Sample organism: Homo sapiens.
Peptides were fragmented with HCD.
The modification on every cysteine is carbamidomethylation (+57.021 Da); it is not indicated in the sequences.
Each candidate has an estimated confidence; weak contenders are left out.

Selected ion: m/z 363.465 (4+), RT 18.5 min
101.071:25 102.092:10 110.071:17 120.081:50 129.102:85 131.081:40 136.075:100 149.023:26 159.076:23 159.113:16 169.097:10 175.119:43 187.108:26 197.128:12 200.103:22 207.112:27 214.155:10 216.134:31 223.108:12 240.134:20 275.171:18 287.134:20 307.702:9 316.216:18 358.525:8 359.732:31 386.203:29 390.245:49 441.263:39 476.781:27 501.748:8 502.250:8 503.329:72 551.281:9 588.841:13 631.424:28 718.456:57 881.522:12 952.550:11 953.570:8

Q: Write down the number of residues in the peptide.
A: Number of residues: 13.

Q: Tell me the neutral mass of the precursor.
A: Applying (m/z − 1.00728) × 4 yields 1449.831 Da.

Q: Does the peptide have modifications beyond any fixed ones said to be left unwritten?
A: No, there is none to report.

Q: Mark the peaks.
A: 101.07 = imm(Q) | 131.08 = int(SA-CO) | 136.08 = imm(Y) | 159.08 = int(SA) | 159.11 = a2 | 169.10 = b2-H2O | 175.12 = y1 | 187.11 = b2 | 200.10 = int(AQ) | 216.13 = int(SK) | 240.13 = b3-H2O | 287.13 = int(SAQ) | 307.70 = y5-NH3(2+) | 316.22 = y5(2+) | 359.73 = y6(2+) | 386.20 = b4 | 390.25 = y3 | 441.26 = y7(2+) | 476.78 = y8(2+) | 503.33 = y4 | 588.84 = y10-NH3(2+) | 631.42 = y5 | 718.46 = y6 | 881.52 = y7 | 952.55 = y8

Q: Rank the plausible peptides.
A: VSAQIAYSKISKR, confident

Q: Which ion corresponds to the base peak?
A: At m/z 136.075 the ion is imm(Y), which denotes the immonium ion of tyrosine.

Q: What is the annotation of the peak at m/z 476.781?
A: The annotation at m/z 476.781 is y8(2+), which stands for the last 8 residues (AYSKISKR), charge 2+.

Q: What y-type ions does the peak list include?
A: y1, y3, y4, y5, y6, y7 and y8.